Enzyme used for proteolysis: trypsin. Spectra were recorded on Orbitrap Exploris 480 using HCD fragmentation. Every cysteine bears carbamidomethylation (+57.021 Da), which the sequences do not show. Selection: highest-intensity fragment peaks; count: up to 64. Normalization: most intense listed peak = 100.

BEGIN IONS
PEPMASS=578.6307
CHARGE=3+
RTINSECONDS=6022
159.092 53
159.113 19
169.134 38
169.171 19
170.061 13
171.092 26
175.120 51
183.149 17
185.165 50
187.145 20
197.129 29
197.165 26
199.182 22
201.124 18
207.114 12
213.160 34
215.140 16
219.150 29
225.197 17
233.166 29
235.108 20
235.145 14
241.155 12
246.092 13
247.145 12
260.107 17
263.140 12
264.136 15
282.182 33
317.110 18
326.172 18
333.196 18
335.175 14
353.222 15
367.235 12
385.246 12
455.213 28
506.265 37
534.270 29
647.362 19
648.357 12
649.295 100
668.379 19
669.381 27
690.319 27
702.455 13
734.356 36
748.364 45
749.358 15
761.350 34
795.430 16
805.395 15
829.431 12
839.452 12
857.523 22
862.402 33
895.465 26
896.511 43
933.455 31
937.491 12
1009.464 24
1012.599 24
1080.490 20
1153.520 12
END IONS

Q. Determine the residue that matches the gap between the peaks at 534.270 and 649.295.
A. The gap equals 115.025 and corresponds to asparagine (N) with deamidation, which has a residue mass of 115.027.

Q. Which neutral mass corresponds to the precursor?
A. That works out to 1732.870 Da: (m/z − 1.00728) × 3.

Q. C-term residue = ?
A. The residue is lysine (K).

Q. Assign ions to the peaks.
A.
333.20	y2
534.27	y4
649.30	y5
748.36	y6
1153.52	y9
213.16	b2
385.25	b4
839.45	b8
367.24	b4-H2O
185.17	a2
317.11	internal-N[Deamidated]SN
326.17	internal-PVE
455.21	internal-PVEE
159.09	W immonium

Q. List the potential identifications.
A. VLATPVEEFVN[Deamidated]SNWK (high)

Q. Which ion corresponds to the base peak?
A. m/z 649.295: y5, the last 5 residues (NSNWK), charge 1+.